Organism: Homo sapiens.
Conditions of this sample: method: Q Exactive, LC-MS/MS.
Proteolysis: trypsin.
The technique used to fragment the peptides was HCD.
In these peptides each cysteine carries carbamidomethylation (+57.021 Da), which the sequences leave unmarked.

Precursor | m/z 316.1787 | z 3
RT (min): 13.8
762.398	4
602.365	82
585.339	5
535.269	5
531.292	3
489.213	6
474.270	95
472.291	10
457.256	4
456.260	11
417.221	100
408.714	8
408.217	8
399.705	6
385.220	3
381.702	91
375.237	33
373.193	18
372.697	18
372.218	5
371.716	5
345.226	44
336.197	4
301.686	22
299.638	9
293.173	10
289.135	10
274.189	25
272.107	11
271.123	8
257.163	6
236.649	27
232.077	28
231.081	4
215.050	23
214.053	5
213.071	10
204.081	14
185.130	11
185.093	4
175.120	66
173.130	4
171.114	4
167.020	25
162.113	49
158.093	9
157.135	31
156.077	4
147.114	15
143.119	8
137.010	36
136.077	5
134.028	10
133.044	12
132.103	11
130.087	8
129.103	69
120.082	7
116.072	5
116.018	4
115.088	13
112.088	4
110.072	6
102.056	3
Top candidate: LACKEAVR
How sure: 0.99
Theoretical neutral mass: 945.5066 Da | Bond coverage: 7 of 7 | Source protein: T-complex protein 1 subunit alpha (TCP1, P17987)
Peaks accounted for:
102.056: E immonium
112.088: R-NH3 immonium
133.044: C(cam) immonium
143.119: int(AV-CO)
157.135: a2
158.093: y1-NH3
171.114: int(AV)
175.120: y1
185.130: b2
204.081: int(AC-CO)
232.077: int(AC)
257.163: y2-NH3
274.189: y2
289.135: int(CK)
293.173: y5-NH3++
301.686: y5++
345.226: y3
372.697: y6-H2O++
373.193: y6-NH3++
381.702: y6++
408.217: y7-H2O++
408.714: y7-H2O++ isotope
417.221: y7++
456.260: y4-H2O
474.270: y4
489.213: int(ACKE)
585.339: y5-NH3
602.365: y5
762.398: y6